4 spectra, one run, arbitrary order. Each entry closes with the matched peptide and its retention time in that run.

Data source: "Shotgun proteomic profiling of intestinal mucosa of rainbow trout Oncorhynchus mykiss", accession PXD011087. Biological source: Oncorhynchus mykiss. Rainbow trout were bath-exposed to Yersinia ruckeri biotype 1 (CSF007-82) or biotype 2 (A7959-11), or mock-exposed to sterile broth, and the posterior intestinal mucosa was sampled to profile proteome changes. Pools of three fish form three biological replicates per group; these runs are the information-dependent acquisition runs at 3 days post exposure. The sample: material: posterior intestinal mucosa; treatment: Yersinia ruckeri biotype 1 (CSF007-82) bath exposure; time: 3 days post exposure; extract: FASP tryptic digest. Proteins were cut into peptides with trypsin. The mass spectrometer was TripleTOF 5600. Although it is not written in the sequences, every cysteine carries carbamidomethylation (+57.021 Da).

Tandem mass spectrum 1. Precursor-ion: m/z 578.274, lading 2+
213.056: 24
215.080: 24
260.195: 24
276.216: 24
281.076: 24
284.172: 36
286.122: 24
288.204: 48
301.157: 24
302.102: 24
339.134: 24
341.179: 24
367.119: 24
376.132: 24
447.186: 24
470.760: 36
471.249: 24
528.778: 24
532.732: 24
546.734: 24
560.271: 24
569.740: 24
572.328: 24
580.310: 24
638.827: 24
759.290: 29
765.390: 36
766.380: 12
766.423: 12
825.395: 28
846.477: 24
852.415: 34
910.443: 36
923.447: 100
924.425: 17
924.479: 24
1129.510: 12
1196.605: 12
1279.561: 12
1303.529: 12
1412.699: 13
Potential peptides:
1. MTASGQYELR (almost certain)
Peak labels: 286.122 -> b3-H2O; 288.204 -> y2; 580.310 -> y4; 765.390 -> y6; 852.415 -> y7; 923.447 -> y8
tR = 33.5 min

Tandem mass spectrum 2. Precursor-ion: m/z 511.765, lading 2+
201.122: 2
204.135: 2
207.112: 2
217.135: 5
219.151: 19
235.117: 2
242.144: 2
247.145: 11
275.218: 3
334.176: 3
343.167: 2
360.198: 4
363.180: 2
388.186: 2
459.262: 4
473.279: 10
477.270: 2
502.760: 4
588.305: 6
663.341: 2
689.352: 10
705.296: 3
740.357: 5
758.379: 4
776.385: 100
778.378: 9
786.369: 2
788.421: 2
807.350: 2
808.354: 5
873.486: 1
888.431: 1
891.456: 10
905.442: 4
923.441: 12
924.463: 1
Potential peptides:
1. VFSTDIQGR (almost certain)
Peak labels: 219.151 -> a2; 247.145 -> b2; 334.176 -> b3; 343.167 -> y3-NH3; 360.198 -> y3; 473.279 -> y4; 502.760 -> precursor-H2O²⁺; 588.305 -> y5; 663.341 -> b6; 689.352 -> y6; 758.379 -> y7-H2O; 776.385 -> y7; 905.442 -> y8-H2O; 923.441 -> y8
tR = 34.6 min

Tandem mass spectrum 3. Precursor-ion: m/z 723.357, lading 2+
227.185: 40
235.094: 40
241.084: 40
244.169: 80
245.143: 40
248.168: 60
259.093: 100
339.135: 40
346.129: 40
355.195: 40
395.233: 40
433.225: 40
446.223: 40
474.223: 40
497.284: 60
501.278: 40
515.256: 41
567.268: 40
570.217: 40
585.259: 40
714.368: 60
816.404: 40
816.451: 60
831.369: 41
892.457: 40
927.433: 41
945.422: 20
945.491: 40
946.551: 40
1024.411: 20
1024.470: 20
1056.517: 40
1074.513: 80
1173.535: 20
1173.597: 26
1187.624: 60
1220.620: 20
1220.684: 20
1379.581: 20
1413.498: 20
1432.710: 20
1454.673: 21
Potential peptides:
1. [+42.0106]-SELEESEVKEPK (almost certain)
Peak labels: 241.084 -> b2-H2O; 244.169 -> y2; 259.093 -> b2; 346.129 -> internal-EES; 355.195 -> y3-H2O; 816.451 -> y7; 945.422 -> b8; 945.491 -> y8; 1056.517 -> y9-H2O; 1074.513 -> y9; 1187.624 -> y10
tR = 37.1 min

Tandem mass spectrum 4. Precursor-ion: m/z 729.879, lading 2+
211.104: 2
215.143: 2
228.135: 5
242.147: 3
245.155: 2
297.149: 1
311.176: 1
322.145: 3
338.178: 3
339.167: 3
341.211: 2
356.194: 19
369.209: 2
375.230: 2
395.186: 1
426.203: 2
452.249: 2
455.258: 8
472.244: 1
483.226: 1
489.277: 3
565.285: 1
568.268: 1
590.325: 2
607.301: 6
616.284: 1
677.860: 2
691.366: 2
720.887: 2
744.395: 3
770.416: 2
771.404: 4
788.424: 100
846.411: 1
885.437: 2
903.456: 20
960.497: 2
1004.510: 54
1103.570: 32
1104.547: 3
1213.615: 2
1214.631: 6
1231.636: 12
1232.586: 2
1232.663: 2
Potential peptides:
1. NLQVTDPTTNSLR (almost certain)
Peak labels: 211.104 -> b2-NH3; 228.135 -> b2; 338.178 -> b3-H2O; 339.167 -> b3-NH3; 356.194 -> b3; 375.230 -> y3; 455.258 -> b4; 472.244 -> y4-NH3; 489.277 -> y4; 590.325 -> y5; 607.301 -> y11-H2O²⁺; 691.366 -> y6; 720.887 -> precursor-H2O²⁺; 770.416 -> y7-H2O; 771.404 -> y7-NH3; 788.424 -> y7; 885.437 -> y8-H2O; 903.456 -> y8; 1004.510 -> y9; 1103.570 -> y10; 1213.615 -> y11-H2O; 1231.636 -> y11
tR = 41.4 min